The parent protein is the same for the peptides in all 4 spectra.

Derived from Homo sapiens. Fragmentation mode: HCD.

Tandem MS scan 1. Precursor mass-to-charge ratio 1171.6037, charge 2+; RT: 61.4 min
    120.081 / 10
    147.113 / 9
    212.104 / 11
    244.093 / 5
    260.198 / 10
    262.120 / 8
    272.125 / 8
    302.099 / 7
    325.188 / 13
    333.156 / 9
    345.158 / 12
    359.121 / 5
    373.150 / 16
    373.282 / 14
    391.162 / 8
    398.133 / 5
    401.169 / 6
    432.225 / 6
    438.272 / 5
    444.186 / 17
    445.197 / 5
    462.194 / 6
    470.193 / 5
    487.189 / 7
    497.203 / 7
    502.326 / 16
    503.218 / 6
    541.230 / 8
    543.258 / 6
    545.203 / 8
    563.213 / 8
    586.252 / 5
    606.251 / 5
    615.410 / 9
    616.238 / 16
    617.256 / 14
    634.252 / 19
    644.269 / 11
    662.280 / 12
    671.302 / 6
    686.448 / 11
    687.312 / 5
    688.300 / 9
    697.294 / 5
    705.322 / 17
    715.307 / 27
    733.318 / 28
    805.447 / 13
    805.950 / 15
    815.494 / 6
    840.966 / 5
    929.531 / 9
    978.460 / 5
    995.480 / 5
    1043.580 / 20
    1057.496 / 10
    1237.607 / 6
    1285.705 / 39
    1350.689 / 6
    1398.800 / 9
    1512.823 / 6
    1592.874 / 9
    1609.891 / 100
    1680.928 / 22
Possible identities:
1) VGDEGGFAPNILENNEALELLK (99%)
Fragment matches: y14 1609.89, y11 1285.71, b8 733.32, b8-H2O 715.31, y15 1680.93, y9 1043.58, a8 705.32, y4 502.33, y14^2+ 13C 805.95, y3 373.28, y14^2+ 805.45, internal PNI 325.19, b7 662.28, internal PN 212.10, y6 686.45, b7-H2O 644.27, b11 1057.50, imm. F 120.08, y2 260.20, internal GGFA 333.16, y1 147.11, y12 1398.80, y5 615.41, y8 929.53, internal EGGF 391.16, b3 272.13, internal GGF 262.12, internal GDE 302.10, b6-H2O 497.20, y7 815.49, y13 1512.82, b4 401.17, y15^2+ 840.97, internal GDEG 359.12, internal EN 244.09, internal PNIL 438.27

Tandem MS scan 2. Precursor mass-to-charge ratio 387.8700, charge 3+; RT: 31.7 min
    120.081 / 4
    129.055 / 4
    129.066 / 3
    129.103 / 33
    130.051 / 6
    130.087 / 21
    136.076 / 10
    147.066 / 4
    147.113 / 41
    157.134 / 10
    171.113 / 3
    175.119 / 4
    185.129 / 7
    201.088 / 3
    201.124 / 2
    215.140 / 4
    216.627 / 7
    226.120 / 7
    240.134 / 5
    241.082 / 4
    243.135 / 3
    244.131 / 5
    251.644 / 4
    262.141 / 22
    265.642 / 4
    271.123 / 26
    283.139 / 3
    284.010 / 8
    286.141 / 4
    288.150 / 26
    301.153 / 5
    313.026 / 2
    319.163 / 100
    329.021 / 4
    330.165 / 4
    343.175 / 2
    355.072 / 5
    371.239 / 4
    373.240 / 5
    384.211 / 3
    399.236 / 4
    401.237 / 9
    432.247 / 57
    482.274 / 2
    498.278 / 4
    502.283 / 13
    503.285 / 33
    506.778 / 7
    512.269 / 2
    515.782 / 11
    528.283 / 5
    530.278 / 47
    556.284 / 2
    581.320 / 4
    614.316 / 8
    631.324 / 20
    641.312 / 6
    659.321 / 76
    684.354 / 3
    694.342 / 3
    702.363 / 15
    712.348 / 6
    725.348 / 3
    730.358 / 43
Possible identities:
1) MRIEEALGDK (99%)
Fragment matches: y3 319.16, b5 659.32, y4 432.25, b4 530.28, b6 730.36, y1 147.11, y5 503.29, y1-H2O 129.10, b2-NH3 271.12, b2 288.15, y2 262.14, y1-NH3 130.09, a5 631.32, a6 702.36, a4 502.28, y9^2+ 515.78, internal AL-CO 157.13, b3 401.24, y6-H2O 614.32, y4^2+ 216.63, internal AL 185.13, y9-H2O^2+ 506.78, b6-H2O 712.35, b5-H2O 641.31, a3 373.24, internal RIEE 528.28, y2-H2O 244.13, y3-H2O 301.15, b5^2+ 330.17, b4^2+ 265.64, internal LGD 286.14, internal IE-CO 215.14, internal RIE 399.24, internal LG 171.11, b3-NH3 384.21, internal IE 243.14, internal EA 201.09, b4-H2O 512.27, b3^2+ 201.12

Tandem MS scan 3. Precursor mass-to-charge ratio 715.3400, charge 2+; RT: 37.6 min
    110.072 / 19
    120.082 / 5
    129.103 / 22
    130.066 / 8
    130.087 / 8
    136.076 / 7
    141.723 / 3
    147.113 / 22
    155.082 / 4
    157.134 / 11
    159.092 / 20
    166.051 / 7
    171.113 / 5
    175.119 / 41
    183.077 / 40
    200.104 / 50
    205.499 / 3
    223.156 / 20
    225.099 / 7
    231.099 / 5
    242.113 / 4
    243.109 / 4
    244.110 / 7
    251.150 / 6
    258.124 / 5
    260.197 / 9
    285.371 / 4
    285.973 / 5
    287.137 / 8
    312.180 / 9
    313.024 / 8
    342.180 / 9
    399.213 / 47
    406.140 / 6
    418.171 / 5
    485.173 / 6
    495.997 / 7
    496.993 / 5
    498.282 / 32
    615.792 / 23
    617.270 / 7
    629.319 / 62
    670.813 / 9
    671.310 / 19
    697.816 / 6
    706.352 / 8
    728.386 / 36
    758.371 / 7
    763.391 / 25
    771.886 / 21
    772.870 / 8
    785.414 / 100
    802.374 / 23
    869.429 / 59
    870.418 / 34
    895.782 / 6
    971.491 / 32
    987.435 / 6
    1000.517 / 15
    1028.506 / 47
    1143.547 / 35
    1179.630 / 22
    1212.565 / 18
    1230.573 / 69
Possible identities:
1) AQSN(+0.98)GWGVMVSHR (99%)
Fragment matches: y7 785.41, y11 1230.57, y5 629.32, b2 200.10, y3 399.21, y9 1028.51, y1 175.12, b2-NH3 183.08, y6 728.39, y10 1143.55, y8 971.49, y4 498.28, y11^2+ 615.79, imm. W 159.09, y12-NH3^2+ 671.31, imm. H 110.07, y11-H2O 1212.57, y12-H2O^2+ 670.81, y2 312.18, b3 287.14, internal GW 244.11, internal SH 225.10

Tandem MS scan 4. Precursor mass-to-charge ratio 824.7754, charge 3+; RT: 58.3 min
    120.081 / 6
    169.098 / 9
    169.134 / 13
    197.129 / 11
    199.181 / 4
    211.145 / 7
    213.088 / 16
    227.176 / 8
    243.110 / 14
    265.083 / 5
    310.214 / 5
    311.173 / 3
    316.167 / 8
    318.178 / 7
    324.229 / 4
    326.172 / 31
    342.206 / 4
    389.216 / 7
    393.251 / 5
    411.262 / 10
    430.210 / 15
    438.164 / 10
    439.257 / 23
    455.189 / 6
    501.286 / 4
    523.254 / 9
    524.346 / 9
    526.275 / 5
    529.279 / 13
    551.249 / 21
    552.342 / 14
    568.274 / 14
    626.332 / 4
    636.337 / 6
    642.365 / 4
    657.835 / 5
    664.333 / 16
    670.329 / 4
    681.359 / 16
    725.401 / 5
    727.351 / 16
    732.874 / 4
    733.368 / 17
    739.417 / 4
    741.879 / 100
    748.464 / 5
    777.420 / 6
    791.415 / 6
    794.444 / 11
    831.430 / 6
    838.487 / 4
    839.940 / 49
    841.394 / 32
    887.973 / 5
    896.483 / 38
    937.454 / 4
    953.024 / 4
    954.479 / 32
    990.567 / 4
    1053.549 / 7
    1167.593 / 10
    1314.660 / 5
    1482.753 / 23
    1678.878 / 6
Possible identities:
1) AGNPDLILPVPAFNVINGGSHAGNK (99%)
Fragment matches: y15^2+ 741.88, y17^2+ 839.94, y18^2+ 896.48, y9 841.39, y10 954.48, internal PDL 326.17, internal PDLI 439.26, y15 1482.75, b6-NH3 551.25, y15-NH3^2+ 733.37, internal PD 213.09, b7 681.36, b7-NH3 664.33, y8 727.35, internal PAFN 430.21, b3 243.11, b6 568.27, internal PDLIL 552.34, internal PAFNV 529.28, internal PV-CO 169.13, b8 794.44, internal PV 197.13, y12 1167.59, b5-NH3 438.16, internal PA 169.10, internal PAF 316.17, internal LI 227.18, y4 389.22, y11 1053.55, y3 318.18, internal LP 211.15, b5 455.19, y17-NH3^2+ 831.43, b8-NH3 777.42, y16^2+ 791.42, imm. F 120.08, y17 1678.88, y13 1314.66, internal LPV 310.21, y13^2+ 657.84, y18-NH3^2+ 887.97, y5 526.28, y7 670.33, internal PAFNVI 642.37, y10-NH3 937.45, internal ILP 324.23, y15-H2O^2+ 732.87, internal LI-CO 199.18, internal PVPAFN 626.33, y19^2+ 953.02, b10 990.57, internal DLI 342.21

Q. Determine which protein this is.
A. Beta-enolase (ENO3, P13929).

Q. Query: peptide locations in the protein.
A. AGNPDLILPVPAFNVINGGSHAGNK (138-162), VGDEGGFAPNILENNEALELLK (207-228), AQSNGWGVMVSHR (360-372), MRIEEALGDK (411-420).

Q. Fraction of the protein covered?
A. The peptides cover 70 of the 434 residues, i.e. 16%.